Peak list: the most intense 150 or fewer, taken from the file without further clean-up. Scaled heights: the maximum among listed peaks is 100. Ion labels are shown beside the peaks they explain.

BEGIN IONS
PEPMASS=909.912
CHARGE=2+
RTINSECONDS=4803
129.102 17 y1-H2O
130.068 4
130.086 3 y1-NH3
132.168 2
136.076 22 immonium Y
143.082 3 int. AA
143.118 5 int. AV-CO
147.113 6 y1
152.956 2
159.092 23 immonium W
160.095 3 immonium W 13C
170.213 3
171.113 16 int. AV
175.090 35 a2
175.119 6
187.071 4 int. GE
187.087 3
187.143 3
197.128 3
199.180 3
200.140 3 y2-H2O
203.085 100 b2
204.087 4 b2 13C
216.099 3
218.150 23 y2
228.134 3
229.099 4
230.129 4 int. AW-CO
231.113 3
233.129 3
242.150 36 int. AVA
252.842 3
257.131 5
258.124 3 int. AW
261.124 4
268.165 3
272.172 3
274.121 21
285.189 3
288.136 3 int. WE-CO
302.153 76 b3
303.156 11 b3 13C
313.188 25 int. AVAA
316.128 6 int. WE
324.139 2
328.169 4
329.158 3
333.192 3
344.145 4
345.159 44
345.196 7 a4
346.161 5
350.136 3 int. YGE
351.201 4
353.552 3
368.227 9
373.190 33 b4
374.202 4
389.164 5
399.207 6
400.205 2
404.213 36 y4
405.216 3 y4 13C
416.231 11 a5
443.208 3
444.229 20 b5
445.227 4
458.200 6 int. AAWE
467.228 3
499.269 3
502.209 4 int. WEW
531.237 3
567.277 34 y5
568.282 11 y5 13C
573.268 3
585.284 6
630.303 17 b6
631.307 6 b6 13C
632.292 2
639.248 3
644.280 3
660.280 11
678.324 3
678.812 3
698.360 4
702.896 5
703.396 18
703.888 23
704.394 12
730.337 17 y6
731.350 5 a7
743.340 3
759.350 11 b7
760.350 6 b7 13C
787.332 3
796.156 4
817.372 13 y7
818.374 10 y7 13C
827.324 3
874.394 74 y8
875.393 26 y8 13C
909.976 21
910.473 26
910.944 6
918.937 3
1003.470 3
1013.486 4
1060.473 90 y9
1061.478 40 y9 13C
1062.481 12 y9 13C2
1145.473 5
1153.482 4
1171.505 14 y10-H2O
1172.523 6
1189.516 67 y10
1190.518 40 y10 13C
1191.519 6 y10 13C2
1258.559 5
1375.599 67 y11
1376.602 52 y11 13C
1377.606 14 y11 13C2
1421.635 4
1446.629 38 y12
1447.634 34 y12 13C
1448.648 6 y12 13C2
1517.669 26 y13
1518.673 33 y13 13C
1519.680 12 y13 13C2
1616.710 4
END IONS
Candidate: MAVAAWEWGSYYGEAK
Estimated probability: 99%
Mods: none
Molecular formula: C85H115N19O24S
Share of listed intensity explained: 77%
Backbone bonds with an ion: 13 of 15
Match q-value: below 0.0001
Protein match: Branched-chain-amino-acid aminotransferase (ilvE, A1B595)
Protein positions: 119-134
Protein's organism: Paracoccus denitrificans
Stretches of unproven order: M1-A2, G13-E14

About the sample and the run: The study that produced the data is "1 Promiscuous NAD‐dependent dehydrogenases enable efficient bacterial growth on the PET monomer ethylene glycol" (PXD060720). Taxonomy: Paracoccus denitrificans SD1. Peptides were generated by digestion with trypsin. The fragmentation method was HCD, and the measurements were made on Orbitrap Exploris 480.